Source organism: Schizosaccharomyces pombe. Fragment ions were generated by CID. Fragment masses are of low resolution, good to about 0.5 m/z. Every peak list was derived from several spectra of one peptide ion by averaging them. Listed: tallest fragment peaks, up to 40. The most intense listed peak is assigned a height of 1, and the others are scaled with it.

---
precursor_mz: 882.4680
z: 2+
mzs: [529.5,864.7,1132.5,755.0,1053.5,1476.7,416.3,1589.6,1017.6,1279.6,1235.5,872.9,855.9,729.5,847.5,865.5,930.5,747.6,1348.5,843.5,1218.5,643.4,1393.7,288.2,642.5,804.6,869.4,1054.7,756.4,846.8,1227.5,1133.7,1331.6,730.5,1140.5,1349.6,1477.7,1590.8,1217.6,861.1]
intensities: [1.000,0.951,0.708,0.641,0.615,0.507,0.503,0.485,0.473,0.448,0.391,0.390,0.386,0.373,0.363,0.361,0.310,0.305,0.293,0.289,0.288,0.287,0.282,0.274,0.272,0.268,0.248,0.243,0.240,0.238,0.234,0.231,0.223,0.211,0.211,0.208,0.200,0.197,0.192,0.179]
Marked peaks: 288.2 = y2 +LR | 416.3 = y3 +Q | 529.5 = y4 +L | 642.5 = y5 +I | 729.5 = y6 +S | 843.5 = y7 +N | 930.5 = y8 +S | 1017.6 = y9 +S | 1132.5 = y10 +D | 1279.6 = y11 +F | 1393.7 = y12 +N | 804.6 = y14 2+ +IT | 1235.5 = b12 | 1348.5 = b13 +L | 1476.7 = b14 +Q | 1589.6 = b15 +L | 1217.6 = b12-H2O | 1218.5 = b12-NH3 | 1331.6 = b13-NH3 | 730.5 = y6 13C | 1133.7 = y10 13C | 1349.6 = b13 13C | 1477.7 = b14 13C
Call: GVITNFDSSNSILQLR
Confidence: very strong
Molecular formula: C76H126N22O26; Monoisotopic mass: 1762.9214 Da; Matched intensity: 58%; From protein: Enhancer of mRNA-decapping protein 3 (edc3, O94752); Order taken from the database: G1-V2, I3-T4